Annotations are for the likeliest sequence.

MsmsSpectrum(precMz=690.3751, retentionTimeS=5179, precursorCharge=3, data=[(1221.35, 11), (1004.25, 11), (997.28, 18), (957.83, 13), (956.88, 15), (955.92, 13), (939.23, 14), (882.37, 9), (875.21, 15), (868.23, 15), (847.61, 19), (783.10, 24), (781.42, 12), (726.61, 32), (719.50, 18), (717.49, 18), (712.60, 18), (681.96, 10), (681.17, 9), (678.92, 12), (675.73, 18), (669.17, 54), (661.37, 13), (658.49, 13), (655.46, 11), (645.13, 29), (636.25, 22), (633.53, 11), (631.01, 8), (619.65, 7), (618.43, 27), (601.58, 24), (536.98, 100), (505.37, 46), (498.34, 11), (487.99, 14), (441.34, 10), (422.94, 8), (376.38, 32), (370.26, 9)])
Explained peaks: 376.38 y1, 422.94 b5++, 505.37 y2, 536.98 b7++, 601.58 b8++, 618.43 y3, 645.13 b9++, 669.17 y9-H2O++, 717.49 b10-H2O++, 726.61 b10++, 781.42 y4, 783.10 b11++, 847.61 b12++, 868.23 y12-H2O++ or y5
Peptide: [+229.1629]-SRLEELDESYIEK[+229.1629] (almost certain, 99%)
Calculated monoisotopic mass: 2068.1094 Da; Precursor error: -2.9 ppm; Matched intensity: 57%; Backbone bonds with an ion: 7 of 12; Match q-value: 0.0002; Protein match: Exportin-6 (XPO6, Q96QU8); Location: 358-370; Neutral mass: 2068.103 Da; Order not shown by the fragments: S1-E5, L6-D7

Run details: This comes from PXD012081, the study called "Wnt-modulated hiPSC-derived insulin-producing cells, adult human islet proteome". Sampled organism(s): Homo sapiens. Recorded for this sample: run type: fraction series; material: hiPSC-derived pancreatic endocrine cells and adult pancreatic islets (mixed in TMT pool); extract: basic pH reversed-phase peptide fraction. Digestion enzyme: trypsin. Data were collected with CID fragmentation on Orbitrap Fusion. Fragment masses are of low resolution, good to about 0.5 m/z.